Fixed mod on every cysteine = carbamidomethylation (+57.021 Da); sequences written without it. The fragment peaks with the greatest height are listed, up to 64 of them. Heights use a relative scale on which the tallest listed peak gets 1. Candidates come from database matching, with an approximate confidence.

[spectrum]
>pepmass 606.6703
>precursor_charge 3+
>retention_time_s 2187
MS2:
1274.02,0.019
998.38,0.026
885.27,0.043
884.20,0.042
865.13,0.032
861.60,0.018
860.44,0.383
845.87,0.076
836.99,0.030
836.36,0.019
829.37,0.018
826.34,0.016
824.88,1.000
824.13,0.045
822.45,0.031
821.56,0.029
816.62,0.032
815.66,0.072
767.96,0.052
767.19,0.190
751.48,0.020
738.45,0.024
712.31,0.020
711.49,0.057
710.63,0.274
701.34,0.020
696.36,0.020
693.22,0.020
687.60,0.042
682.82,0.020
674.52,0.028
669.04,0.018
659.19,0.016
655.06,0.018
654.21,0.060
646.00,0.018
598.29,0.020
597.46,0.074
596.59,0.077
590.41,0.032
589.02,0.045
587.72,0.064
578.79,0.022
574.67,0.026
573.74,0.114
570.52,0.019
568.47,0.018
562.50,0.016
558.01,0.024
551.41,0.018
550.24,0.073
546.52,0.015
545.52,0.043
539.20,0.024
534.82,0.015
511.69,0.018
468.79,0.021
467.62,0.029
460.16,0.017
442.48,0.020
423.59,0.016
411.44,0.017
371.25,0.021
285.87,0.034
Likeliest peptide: VADLLDKEIFEERLK (near certain)
Intensity explained: 55%; Bond coverage: 5 of 14; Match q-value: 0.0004; Protein: Adenylosuccinate synthetase (purA, A0A2T5IIK4); Taxon: Trichococcus patagoniensis
Fragment matches: 285.87 -> b3; 467.62 -> y7++; 573.74 -> y14+++; 710.63 -> y11++; 767.19 -> y12++; 824.88 -> y13++; 860.44 -> y14++; 884.20 -> b8

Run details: The sample is from Trichococcus patagoniensis. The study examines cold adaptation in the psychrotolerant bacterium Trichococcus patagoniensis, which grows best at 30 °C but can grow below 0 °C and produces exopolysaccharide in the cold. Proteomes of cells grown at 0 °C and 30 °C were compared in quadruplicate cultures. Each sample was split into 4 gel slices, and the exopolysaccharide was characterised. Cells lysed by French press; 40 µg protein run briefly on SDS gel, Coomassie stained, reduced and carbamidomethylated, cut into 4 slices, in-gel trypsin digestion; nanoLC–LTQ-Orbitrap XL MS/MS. Sample conditions: strain: DSM 18806T; material: cells; treatment: growth at 30 °C; extract: French press lysate, in-gel tryptic digest; fraction: gel slice c. Proteins were digested with trypsin. MS/MS fragmentation: CID. Fragments were measured at unit resolution, so match them within 0.5 m/z.